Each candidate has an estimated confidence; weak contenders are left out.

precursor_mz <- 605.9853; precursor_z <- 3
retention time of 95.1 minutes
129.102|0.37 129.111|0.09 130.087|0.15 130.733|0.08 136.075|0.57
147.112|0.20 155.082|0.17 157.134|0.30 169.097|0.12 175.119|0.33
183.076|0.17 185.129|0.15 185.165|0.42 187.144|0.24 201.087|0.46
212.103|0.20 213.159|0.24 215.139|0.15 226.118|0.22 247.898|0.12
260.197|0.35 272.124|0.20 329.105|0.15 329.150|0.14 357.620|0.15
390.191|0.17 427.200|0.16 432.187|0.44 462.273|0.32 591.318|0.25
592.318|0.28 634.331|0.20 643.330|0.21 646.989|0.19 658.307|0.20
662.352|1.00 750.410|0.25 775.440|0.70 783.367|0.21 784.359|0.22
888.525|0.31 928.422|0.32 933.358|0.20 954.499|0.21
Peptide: (cam)-GPGYPQAEALLAEAMLK (confidence 60%)
Precursor neutral mass: 1814.934 Da
Ion assignments:
ion	m/z
y6	662.352
y7	775.440
immonium Y	136.075
internal AE	201.087
b4	432.187
y1-H2O	129.102
y2	260.197
b9	928.422
y4	462.273
y8	888.525
internal AL-CO	157.134
y5	591.318
internal PQ	226.118
y1	147.112
internal AEA	272.124
b2	212.103
internal PG	155.082
internal AE-H2O	183.076
internal AL	185.129
y1-NH3	130.087

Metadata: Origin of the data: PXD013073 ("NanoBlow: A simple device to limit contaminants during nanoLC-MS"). Biological source: Mus musculus. Conditions of this sample: material: brain tryptic digest; dose: 100 ng peptide injected. The proteins were cleaved with trypsin. Mass spectrometer: Q Exactive. Fragmentation method: HCD.